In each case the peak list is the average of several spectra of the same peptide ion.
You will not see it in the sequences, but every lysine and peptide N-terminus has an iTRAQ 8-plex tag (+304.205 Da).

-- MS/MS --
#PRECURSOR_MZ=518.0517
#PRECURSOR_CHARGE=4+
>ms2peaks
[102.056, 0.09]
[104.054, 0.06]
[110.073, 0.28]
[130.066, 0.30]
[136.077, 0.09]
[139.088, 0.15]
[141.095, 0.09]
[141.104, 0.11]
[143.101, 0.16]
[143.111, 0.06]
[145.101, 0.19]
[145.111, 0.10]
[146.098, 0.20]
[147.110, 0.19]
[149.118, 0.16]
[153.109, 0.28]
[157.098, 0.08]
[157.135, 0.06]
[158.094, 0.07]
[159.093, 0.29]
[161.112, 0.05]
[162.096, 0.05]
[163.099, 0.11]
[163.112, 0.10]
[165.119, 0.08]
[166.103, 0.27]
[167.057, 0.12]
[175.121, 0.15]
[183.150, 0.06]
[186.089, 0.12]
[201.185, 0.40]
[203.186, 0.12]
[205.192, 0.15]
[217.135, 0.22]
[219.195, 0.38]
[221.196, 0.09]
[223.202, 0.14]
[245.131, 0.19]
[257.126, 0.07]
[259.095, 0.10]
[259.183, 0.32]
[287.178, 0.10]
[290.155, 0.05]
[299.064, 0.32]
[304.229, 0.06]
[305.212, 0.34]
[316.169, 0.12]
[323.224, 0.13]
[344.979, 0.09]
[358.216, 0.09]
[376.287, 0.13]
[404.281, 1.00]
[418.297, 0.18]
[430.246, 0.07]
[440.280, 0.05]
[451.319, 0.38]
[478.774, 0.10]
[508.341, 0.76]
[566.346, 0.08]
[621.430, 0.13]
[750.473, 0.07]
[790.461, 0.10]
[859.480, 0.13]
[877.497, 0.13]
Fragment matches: {"451.319": "y1 +K", "508.341": "y2 +G", "621.430": "y3 +L", "404.281": "b1 +V", "790.461": "b5", "877.497": "b6 +S", "859.480": "b6-H2O", "376.287": "a1", "257.126": "internal AAN", "290.155": "internal FAA", "316.169": "internal PFA", "305.212": "intact tag"}
Putative peptide: VLTGDSPFAANALGK, 0.90
PTMs: only the fixed ones; Formula: C79[13C]14H153N23[15N]2O27; Matched intensity: 31%; Backbone bonds with an ion: 6 of 14

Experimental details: Biological source: Escherichia coli. Fragment ions were generated by HCD.